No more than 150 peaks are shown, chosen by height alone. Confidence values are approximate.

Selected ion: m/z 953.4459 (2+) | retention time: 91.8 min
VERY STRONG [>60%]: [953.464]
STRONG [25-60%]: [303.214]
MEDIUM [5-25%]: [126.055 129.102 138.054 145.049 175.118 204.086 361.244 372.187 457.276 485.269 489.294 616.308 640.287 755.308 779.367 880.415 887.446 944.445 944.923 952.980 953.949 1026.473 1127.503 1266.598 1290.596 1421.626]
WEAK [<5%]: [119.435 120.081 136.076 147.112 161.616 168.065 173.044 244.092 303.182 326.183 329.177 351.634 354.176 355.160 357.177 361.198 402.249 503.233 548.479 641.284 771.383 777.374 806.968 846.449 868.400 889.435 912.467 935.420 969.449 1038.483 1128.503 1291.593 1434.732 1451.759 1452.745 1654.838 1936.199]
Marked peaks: 129.102: y1-H2O; 136.076: immonium Y; 147.112: y1; 244.092: int. GAD; 303.214: y2; 354.176: b4-H2O; 355.160: b4-NH3; 357.177: int. GADI; 372.187: b4; 457.276: a5; 485.269: b5; 489.294: y3; 616.308: b6; 640.287: y4; 755.308: y5; 779.367: b7; 868.400: y6; 880.415: b8; 944.445: prec-H2O^2+; 944.923: prec-NH3^2+; 969.449: y7; 1026.473: y8; 1038.483: b10; 1127.503: y9; 1128.503: y9 isotope; 1266.598: b12; 1290.596: y10; 1291.593: y10 isotope; 1421.626: y11
Assignment: KGADIMYTGTLDC(triox)WRK, high
Modifications: trioxidation on C13; Intensity explained: 49%; Bond coverage: 12 of 15; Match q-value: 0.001; From protein: ADP/ATP translocase 1 (Slc25a4, P48962); Protein positions: 245-260; Taxon: Mus musculus; Measured neutral mass: 1904.877 Da; Order not fixed by the main ion series: K1-D4

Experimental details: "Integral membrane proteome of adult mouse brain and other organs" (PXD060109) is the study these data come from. Organism of origin: Mus musculus. The sample: genotype: wild type; material: heart; extract: integral membrane fraction (carbonate-extracted); time: adult. Protease for the digest: trypsin.